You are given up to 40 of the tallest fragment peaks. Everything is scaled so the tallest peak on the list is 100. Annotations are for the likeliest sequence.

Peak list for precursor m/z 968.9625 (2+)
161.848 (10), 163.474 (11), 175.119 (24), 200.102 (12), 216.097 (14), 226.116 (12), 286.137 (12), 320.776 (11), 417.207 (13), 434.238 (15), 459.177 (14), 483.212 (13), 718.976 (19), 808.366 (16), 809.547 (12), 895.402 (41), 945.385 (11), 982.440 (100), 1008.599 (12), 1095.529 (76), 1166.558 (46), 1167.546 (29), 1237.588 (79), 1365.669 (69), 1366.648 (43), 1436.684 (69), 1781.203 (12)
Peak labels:
- y1, 175.119
- y4, 434.238
- y8, 808.366
- y9, 895.402
- y10, 982.440
- y11, 1095.529
- y12, 1166.558
- y13, 1237.588
- y15, 1365.669
- y16, 1436.684
- b3, 286.137
- y4-NH3, 417.207
- b6-H2O, 483.212
- internal GAA, 200.102
- internal SGA, 216.097
Peptide: LGDSGAAGAAALSSASSETGTR, probability 99%
Mods: none
Calculated monoisotopic mass: 1935.9134 Da
Precursor error: -1.5 ppm
Intensity explained: 75%
Bond coverage: 11 of 21
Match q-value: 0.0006
Source protein: Scaffold attachment factor B1 (SAFB, Q15424)
Protein positions: 8-29
Species: Homo sapiens
Neutral mass: 1935.910 Da
Cleavage: one end was not made by the enzyme

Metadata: In terms of species, the sample is from Homo sapiens. Experimental condition: material: cells; extract: streptavidin pull-down of biotinylated proteins. Peptides were generated by digestion with trypsin. Spectrometer: Q Exactive HF. The software merged each recognised isotope cluster into one peak at charge 1.